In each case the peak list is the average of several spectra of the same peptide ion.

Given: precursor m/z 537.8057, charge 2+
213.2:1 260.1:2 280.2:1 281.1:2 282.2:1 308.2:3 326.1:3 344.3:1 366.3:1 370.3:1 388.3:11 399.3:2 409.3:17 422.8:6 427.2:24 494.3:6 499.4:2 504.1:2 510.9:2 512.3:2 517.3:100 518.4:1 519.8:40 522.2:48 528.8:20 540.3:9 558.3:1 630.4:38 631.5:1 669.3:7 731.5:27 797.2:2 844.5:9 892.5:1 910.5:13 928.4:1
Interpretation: ETLTIEQLK, 0.99
Modified residues: none
Intensity explained: 67%
Bond coverage: 6 of 8
Organism: Schizosaccharomyces pombe
Order not shown by the fragments: E1-T2, L8-K9
Ion assignments:
* 260.1 = y2
* 326.1 = b3-H2O
* 388.3 = y3
* 422.8 = y7++
* 427.2 = b4-H2O
* 499.4 = y4-H2O
* 517.3 = y4
* 518.4 = y4 13C
* 528.8 = p-H2O++
* 540.3 = b5-H2O
* 558.3 = b5
* 630.4 = y5
* 631.5 = y5 13C
* 669.3 = b6-H2O
* 731.5 = y6
* 844.5 = y7
* 910.5 = b8-H2O

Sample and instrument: The sample was obtained from Schizosaccharomyces pombe. MS/MS fragmentation: CID. Expect fragment mass errors of up to 0.5 m/z.